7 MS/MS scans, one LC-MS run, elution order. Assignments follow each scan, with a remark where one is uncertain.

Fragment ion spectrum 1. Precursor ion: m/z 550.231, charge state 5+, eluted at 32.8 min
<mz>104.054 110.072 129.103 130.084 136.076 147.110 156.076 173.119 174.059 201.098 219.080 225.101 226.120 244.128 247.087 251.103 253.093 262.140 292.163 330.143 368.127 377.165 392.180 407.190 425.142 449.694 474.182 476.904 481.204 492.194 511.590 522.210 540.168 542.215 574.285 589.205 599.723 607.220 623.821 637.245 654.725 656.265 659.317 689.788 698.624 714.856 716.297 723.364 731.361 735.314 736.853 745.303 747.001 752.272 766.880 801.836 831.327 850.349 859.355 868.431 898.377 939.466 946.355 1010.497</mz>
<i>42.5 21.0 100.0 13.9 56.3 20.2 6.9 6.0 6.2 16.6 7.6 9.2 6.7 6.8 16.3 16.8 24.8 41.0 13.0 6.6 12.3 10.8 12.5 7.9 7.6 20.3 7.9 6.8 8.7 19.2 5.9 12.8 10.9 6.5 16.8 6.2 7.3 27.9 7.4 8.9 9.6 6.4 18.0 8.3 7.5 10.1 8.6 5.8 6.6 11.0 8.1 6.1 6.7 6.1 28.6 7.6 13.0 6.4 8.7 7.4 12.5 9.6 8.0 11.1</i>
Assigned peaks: no ion series assigned
Best match: no peptide assigned

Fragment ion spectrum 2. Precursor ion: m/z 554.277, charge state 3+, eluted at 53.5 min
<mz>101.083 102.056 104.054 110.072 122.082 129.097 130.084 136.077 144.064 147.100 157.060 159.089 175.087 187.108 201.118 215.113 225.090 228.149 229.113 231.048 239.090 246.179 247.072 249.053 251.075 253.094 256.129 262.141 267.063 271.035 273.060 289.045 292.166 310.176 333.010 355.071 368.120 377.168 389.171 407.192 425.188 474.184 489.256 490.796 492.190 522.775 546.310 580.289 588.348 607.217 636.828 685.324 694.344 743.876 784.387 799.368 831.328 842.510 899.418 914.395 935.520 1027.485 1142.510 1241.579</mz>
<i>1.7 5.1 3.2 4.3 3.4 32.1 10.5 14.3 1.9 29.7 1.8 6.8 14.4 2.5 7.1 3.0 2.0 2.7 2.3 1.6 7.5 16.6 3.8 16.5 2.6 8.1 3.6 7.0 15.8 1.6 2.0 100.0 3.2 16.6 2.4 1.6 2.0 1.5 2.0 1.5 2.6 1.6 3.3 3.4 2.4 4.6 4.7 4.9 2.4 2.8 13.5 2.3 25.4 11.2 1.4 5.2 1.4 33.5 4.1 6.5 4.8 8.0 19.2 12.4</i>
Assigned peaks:
* 246.179 = y2 +VK
* 522.775 = y9++
* 580.289 = y10++ +D
* 636.828 = y11++ +I
* 694.344 = y12++ +D
* 743.876 = y13++ +V
* 389.171 = b4
* 130.084 = y1-NH3
* 157.060 = b2-H2O
* 256.129 = b3-H2O
Best match: SSVDIDNLRGDQDVK
Confidence: 90%
Monoisotopic mass: 1659.8064 Da | Bond coverage: 6 of 14

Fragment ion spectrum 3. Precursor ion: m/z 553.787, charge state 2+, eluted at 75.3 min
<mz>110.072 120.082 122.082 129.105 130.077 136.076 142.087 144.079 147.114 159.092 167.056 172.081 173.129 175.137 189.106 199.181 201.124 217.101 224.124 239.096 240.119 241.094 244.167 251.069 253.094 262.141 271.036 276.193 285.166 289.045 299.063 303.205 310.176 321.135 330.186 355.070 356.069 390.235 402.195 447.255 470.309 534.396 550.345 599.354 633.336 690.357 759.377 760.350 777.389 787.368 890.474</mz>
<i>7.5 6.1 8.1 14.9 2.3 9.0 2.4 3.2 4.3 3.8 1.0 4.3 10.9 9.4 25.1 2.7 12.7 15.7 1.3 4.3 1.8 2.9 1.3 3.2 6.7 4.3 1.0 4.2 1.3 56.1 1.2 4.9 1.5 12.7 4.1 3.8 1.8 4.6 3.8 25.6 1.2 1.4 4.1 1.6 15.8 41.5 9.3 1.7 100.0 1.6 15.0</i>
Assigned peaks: no ion series assigned
Best match: no confident match

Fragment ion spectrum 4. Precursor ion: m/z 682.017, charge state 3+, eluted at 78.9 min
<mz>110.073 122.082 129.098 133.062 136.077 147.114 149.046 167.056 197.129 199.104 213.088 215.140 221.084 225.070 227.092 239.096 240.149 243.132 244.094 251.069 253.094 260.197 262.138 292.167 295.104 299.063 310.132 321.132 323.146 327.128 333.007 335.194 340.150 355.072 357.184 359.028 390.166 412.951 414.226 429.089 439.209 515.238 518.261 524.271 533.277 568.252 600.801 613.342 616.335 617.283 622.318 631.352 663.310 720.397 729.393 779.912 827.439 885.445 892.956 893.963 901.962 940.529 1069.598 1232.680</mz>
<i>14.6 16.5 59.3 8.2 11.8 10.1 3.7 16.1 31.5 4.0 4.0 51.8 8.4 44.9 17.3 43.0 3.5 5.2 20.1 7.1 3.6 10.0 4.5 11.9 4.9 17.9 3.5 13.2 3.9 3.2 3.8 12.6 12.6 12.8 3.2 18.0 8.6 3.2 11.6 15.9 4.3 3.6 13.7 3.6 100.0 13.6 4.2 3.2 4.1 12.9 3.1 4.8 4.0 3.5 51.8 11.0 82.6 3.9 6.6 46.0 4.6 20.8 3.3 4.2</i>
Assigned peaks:
* 147.114 = y1 +K
* 260.197 = y2 +L
* 827.439 = y7
* 414.226 = y7++
* 940.529 = y8 +L
* 616.335 = y10++ +YK
* 729.393 = y12++ +PE
* 779.912 = y13++ +T
* 243.132 = b2 +EI
* 357.184 = y6-NH3++
* 720.397 = y12-H2O++
* 892.956 = y15-NH3++
* 340.150 = b3-H2O
* 600.801 = b10-NH3++
* 215.140 = a2
* 390.166 = int PEY
* 439.209 = int PGFH
* 518.261 = int PEYK
* 568.252 = int PGFHE
* 110.073 = imm H
* 136.077 = imm Y
Best match: EIDQTPEYKLPGFHELK
Confidence: 95%
Monoisotopic mass: 2043.0313 Da | Bond coverage: 8 of 16

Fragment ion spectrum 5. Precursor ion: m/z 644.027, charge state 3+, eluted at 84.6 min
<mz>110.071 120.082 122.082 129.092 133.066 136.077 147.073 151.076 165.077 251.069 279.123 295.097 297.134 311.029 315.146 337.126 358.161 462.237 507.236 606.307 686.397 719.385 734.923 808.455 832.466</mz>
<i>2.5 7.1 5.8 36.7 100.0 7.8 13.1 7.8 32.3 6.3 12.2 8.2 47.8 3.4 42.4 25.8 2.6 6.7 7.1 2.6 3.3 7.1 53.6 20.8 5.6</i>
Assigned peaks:
* 719.385 = y5
* 832.466 = y6 +I
* 686.397 = y12++
* 734.923 = y13++ +P
* 808.455 = y14++ +F
* 462.237 = b4
* 120.082 = imm F
* 136.077 = imm Y
Best match: DAKFPNGLVVGIQRYPR
Confidence: 90%
Monoisotopic mass: 1929.0585 Da | Bond coverage: 5 of 16

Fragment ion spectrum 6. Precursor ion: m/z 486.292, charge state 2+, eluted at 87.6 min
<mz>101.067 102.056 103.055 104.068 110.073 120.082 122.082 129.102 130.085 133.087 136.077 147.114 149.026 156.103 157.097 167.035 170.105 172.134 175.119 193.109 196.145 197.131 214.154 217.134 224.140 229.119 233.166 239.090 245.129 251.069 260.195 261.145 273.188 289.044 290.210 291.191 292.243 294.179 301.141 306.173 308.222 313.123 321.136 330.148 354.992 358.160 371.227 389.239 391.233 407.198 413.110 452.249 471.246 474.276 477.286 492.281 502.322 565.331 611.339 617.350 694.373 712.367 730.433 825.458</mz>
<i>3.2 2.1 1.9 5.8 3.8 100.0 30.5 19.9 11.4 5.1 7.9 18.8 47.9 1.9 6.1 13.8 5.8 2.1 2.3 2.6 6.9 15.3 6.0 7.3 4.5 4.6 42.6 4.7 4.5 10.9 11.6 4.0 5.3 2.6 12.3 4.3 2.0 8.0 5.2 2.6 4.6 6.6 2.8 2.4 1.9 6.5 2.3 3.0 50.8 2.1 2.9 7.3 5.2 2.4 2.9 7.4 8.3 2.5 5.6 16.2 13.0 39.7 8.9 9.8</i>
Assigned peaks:
* 147.114 = y1 +K
* 260.195 = y2 +I
* 389.239 = y3 +E
* 502.322 = y4 +L
* 617.350 = y5 +D
* 730.433 = y6 +I
* 129.102 = y1-H2O
* 130.085 = y1-NH3
* 371.227 = y3-H2O
* 224.140 = b2-H2O
* 452.249 = b4-H2O
* 565.331 = b5-H2O
* 694.373 = b6-H2O
* 214.154 = a2
* 477.286 = precursor-H2O++
* 102.056 = imm E
Best match: QLIDLEIK
Confidence: 98%
Monoisotopic mass: 970.5699 Da | Bond coverage: 6 of 7 | Organism: Paramecium tetraurelia

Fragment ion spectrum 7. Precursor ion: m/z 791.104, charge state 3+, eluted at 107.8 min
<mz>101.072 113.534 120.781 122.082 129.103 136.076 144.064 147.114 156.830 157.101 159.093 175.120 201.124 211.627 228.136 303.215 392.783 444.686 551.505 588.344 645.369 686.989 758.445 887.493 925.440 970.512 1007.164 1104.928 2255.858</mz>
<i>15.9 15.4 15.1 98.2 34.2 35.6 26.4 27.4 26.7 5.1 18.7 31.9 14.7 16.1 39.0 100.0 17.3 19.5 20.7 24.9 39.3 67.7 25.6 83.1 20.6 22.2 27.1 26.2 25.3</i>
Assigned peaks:
* 175.120 = y1 +R
* 303.215 = y2 +K
* 645.369 = y5 +LND
* 758.445 = y6 +I
* 887.493 = y7 +E
* 228.136 = b2 +IN
* 101.072 = imm Q
* 136.076 = imm Y
Best match: INYGPQEGKLATIVEILNDKR
Confidence: 90%
Monoisotopic mass: 2370.2907 Da | Bond coverage: 6 of 20

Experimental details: Species of origin: Paramecium tetraurelia. The study examines the role of the Spt4-Spt5 elongation complex in germline non-coding transcription during meiosis in Paramecium tetraurelia. Cells expressing 3xFLAG-tagged Spt4mB or Spt5m, and control cells, were harvested at the start of the sexual cycle, and anti-FLAG pull-downs were analysed by mass spectrometry to identify interacting proteins. Anti-FLAG M2 agarose immunoprecipitation from whole-cell lysates, glycine or 3xFLAG peptide elution; TCEP reduction, MMTS blocking, trypsin digestion; nanoACQUITY RP-18 nano-LC, 160 min ACN gradient, Q Exactive data-dependent MS/MS. Experimental condition: material: whole-cell extract; time: beginning of sexual cycle (meiosis); medium: WGP medium, then starved; extract: anti-FLAG immunoprecipitate. The peptides result from digestion with trypsin. Recorded on Q Exactive.